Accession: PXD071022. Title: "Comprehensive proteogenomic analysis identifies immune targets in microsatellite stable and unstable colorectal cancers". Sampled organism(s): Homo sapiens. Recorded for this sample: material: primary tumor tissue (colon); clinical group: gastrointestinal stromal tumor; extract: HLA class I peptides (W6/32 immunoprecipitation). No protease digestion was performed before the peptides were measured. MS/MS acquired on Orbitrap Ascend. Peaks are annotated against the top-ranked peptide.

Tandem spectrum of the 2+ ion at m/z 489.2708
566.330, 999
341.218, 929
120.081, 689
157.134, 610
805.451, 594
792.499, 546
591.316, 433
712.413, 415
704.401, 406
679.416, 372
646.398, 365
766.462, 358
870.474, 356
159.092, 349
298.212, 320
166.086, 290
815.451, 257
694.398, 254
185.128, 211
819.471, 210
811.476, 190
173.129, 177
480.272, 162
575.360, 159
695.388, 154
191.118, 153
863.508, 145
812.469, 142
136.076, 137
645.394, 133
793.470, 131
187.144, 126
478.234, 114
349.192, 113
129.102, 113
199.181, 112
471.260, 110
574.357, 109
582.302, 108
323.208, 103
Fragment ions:
- y3, 349.19
- y4, 478.23
- y5, 591.32
- y6, 704.40
- y7, 805.45
- y1-18, 129.10
Proposed sequence: ATTLLEAMK [99%]
Mods: none | Formula: C42H76N10O14S | Calculated monoisotopic mass: 976.5263 Da | Error: +0.7 ppm | Matched intensity: 15% | Bond coverage: 5 of 8 | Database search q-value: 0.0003 | From protein: Phosphoglucomutase-like protein 5 (PGM5, Q15124) | Location: 274-282